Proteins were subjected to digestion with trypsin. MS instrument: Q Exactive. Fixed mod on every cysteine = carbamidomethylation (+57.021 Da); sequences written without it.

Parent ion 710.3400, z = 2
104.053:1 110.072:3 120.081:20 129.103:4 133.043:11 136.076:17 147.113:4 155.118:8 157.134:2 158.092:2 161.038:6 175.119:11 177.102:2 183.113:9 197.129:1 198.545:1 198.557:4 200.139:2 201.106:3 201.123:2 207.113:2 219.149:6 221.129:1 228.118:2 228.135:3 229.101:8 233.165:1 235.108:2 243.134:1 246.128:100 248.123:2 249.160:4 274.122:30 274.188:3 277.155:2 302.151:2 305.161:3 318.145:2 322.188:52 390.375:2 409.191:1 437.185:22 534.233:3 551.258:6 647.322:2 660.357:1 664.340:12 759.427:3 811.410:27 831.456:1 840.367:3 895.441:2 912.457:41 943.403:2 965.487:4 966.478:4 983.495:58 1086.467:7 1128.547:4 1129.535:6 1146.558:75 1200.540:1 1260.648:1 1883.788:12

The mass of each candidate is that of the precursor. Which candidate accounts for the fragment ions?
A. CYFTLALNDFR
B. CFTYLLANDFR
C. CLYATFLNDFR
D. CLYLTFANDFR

Answer: C, CLYATFLNDFR. b and y ions matched: 4 for A, 3 for B, 10 for C and 7 for D.

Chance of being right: 99%
Peaks accounted for: 175.119 y1, 322.188 y2, 551.258 y4, 664.340 y5, 811.410 y6, 912.457 y7, 983.495 y8, 1146.558 y9, 274.122 b2, 437.185 b3, 158.092 y1-NH3, 305.161 y2-NH3, 534.233 y4-NH3, 965.487 y8-H2O, 1128.547 y9-H2O, 1129.535 y9-NH3, 133.043 a1, 246.128 a2, 409.191 a3, 200.139 internal-LN-CO, 207.113 internal-YA-CO, 228.135 internal-LN, 235.108 internal-YA, 249.160 internal-LY-CO, 277.155 internal-LY, 120.081 Imm-F, 136.076 Imm-Y